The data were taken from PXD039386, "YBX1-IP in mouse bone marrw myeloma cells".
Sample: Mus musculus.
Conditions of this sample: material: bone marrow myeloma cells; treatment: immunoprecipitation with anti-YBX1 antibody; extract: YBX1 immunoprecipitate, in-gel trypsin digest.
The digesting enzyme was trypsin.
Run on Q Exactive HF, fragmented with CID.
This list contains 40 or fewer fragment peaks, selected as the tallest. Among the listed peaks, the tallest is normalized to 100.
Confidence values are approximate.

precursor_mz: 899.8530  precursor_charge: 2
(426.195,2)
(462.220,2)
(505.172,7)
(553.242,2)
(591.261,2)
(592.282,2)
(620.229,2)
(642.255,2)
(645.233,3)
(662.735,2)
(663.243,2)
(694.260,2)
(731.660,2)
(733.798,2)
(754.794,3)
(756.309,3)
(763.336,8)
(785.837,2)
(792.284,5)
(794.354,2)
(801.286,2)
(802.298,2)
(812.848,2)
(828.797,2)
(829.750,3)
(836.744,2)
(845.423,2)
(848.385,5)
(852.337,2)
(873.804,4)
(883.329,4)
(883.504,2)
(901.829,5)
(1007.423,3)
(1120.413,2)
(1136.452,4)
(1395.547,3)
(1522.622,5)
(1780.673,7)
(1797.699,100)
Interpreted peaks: 462.22 (y4), 591.26 (y5), 763.34 (y7), 1007.42 (y9), 1136.45 (y10), 505.17 (b4), 663.24 (b6), 792.28 (b7), 645.23 (b6-18)
Peptide matches:
- M(+15.99)QNDSAEN(+0.98)ETAEGEEK	0.80
- none of these	0.20
Neutral mass: 1797.691 Da